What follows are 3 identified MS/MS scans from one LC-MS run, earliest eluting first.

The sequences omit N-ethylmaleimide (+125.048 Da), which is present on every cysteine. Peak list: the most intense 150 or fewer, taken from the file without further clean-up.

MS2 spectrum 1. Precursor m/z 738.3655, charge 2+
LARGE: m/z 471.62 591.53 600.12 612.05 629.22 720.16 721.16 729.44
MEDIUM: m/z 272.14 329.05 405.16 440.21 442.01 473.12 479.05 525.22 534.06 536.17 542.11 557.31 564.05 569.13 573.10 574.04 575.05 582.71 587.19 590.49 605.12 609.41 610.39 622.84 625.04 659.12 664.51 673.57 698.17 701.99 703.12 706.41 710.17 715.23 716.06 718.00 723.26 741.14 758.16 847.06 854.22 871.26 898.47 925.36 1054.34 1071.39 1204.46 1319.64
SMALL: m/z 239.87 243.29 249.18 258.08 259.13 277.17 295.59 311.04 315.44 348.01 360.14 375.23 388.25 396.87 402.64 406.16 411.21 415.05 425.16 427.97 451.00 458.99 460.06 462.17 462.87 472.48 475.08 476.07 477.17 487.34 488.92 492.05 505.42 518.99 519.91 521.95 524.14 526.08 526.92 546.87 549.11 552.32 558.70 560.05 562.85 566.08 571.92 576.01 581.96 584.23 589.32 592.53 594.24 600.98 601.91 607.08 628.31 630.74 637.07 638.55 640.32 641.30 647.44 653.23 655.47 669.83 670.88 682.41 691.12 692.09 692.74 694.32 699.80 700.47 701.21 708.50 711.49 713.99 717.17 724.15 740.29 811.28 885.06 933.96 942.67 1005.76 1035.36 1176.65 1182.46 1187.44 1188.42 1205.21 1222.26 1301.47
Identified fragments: y(10)^2 600.12, y(5) 629.22, y(8)^2 471.62, p-18^2 729.44, y(5)-17 612.05, y(8)-17 925.36, b(10) 1204.46, y(7)-17 854.22, y(2) 272.14, b(5) 605.12, y(9)-17 1054.34, y(6) 758.16, y(9) 1071.39, b(7) 847.06, y(7) 871.26, y(9)^2 536.17, y(6)-17 741.14, b(4) 534.06, b(3) 405.16, y(4) 542.11, b(5)-18 587.19, b(10)-17 1187.44, b(10)-17+i 1188.42, b(6)-17 701.21, b(11) 1301.47
Likeliest peptide: FEQEAIESNRPR
Est. probability: 99%
Cleavages seen: 9 of 11
Precursor neutral mass: 1474.716 Da
Order not fixed by the main ion series: F1-E2, N9-R10

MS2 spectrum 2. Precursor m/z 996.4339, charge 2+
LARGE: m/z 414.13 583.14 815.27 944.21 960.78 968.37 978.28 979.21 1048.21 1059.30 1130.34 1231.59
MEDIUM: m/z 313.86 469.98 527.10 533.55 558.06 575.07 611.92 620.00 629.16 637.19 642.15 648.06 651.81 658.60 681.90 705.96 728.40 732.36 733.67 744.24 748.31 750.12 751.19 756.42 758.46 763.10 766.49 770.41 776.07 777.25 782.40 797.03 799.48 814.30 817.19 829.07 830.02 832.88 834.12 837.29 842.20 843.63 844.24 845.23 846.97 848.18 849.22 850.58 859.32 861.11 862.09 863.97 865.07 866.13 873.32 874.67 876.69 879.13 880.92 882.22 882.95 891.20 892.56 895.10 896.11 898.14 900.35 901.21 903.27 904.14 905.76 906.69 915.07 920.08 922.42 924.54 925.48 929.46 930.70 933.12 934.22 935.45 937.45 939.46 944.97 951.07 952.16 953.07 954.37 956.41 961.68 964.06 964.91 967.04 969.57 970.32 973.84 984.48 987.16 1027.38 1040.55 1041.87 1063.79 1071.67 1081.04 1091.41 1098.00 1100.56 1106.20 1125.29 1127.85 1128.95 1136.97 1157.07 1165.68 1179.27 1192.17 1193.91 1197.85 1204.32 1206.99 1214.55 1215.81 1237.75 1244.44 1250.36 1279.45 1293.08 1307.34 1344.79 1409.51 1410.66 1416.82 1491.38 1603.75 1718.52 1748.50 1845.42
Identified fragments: y(8) 1059.30, y(10) 1231.59, y(4) 583.14, y(7) 944.21, y(9) 1130.34, b(10) 1048.21, b(6) 648.06, b(9) 933.12, b(13) 1409.51, b(13)+i 1410.66, b(8)-18 844.24, y(6) 829.07, b(9)+i 934.22, y(15) 1718.52, a(6) 620.00, y(14) 1603.75
Likeliest peptide: WSDGSDLTAN[Deamidated]DFVYSWK
Est. probability: 99%
Cleavages seen: 9 of 16
Precursor neutral mass: 1990.853 Da
Order not fixed by the main ion series: W1-S2, G4-D6, F12-V13, Y14-K17

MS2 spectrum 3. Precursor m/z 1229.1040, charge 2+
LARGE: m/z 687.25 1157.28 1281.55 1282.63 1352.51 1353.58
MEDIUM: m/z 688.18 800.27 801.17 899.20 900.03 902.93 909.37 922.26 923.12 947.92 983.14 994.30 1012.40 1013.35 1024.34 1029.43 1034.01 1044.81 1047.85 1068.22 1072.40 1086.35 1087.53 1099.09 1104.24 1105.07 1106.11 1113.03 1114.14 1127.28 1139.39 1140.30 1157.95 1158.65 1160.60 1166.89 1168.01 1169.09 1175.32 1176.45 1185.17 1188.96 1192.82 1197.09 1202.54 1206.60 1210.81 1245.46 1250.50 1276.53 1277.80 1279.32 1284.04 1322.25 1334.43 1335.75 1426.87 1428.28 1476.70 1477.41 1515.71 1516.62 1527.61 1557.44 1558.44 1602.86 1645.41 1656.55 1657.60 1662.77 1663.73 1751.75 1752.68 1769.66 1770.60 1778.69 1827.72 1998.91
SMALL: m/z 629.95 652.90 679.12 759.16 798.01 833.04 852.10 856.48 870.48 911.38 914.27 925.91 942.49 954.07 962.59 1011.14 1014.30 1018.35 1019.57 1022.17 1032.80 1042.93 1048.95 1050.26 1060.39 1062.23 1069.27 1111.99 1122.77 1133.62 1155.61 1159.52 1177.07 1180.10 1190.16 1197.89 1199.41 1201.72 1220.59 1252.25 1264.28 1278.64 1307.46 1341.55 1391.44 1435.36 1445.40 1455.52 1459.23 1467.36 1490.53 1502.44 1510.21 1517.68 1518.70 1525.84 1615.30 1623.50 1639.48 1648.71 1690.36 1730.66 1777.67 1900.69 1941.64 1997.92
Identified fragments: y(13) 1281.55, y(14) 1352.51, y(7) 687.25, b(12)-18 1157.28, b(12) 1175.32, y(8) 800.27, b(11)-18 1086.35, y(10) 1012.40, b(17)+i 1657.60, y(15) 1515.71, y(7)+i 688.18, b(17) 1656.55, b(11) 1104.24, b(18)-18 1751.75, b(18) 1769.66, y(8)+i 801.17, b(16)+i 1558.44, y(16) 1662.77, b(16) 1557.44, y(19) 1997.92, y(17) 1777.67, b(8) 679.12
Likeliest peptide: ATAGSAGYDFYAPGDIVLGPGETVK selected as M+1
Est. probability: 90%
Cleavages seen: 10 of 24
Precursor neutral mass: 2456.193 Da (M+1 peak)
Order not fixed by the main ion series: A1-A6, G7-Y8, P13-D15, G19-K25

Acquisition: Enzyme: trypsin. The mass spectrometer used was Orbitrap Fusion Lumos, with CID as the fragmentation method. Fragments were measured at unit resolution, so match them within 0.5 m/z.